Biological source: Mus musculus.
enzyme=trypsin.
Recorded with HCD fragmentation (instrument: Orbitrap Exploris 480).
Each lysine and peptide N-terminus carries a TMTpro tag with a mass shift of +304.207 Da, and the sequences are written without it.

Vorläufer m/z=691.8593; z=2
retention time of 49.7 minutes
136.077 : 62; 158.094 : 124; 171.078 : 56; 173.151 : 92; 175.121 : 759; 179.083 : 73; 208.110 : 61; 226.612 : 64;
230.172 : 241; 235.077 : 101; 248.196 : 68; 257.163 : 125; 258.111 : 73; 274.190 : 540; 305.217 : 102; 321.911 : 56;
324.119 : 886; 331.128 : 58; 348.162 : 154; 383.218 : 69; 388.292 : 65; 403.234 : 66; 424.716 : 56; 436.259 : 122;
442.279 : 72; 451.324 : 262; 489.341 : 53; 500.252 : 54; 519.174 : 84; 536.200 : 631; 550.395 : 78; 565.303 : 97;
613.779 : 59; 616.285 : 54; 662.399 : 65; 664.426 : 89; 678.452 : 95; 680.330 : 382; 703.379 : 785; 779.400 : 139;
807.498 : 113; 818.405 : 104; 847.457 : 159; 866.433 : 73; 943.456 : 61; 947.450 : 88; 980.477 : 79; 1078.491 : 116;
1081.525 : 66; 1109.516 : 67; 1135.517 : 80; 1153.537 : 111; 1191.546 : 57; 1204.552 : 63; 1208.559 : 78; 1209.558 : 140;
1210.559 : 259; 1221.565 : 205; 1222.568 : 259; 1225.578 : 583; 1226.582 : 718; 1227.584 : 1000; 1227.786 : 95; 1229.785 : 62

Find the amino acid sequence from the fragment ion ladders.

The precursor appears at m/z 691.8593 with charge 2+; its neutral mass is 1381.704 Da.

Series: y; read from: C-terminus; start: water plus a proton (19.018):
y1 175.121: +156.103 = R
y2 274.190: +99.069 = V
y3 403.234: +129.044 = E
y? 703.379: +300.145 = a stretch that the mass alone does not identify
y? 818.405: +115.026 = D
y? 947.450: +129.045 = E
Remainder from the last y ion to MH+: 435.26 = M with the terminal +304.21

b ions, from the N-terminus, starting at a proton (1.007):
b1 436.259: +435.252 = M with the terminal +304.21
b2 565.303: +129.044 = E
b3 680.330: +115.027 = D
b4 779.400: +99.070 = V
b5 866.433: +87.033 = S
b6 980.477: +114.044 = N
b7 1109.516: +129.039 = E
How far from the last b ion to MH+ minus water? 255.18 = tentatively R + V, order unknown

The matched sequence, MEDVSNEVR, has a theoretical mass of 1381.683 Da.

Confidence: 90%
Labelled peaks:
y1: 175.121
y2: 274.190
y3: 403.234
y6: 703.379
y7: 818.405
y8: 947.450
b1: 436.259
b2: 565.303
b3: 680.330
b4: 779.400
b5: 866.433
b6: 980.477
b7: 1109.516
y1-NH3: 158.094
y2-NH3: 257.163
y4-NH3: 500.252
a7: 1081.525
int. SNE: 331.128
intact tag: 305.217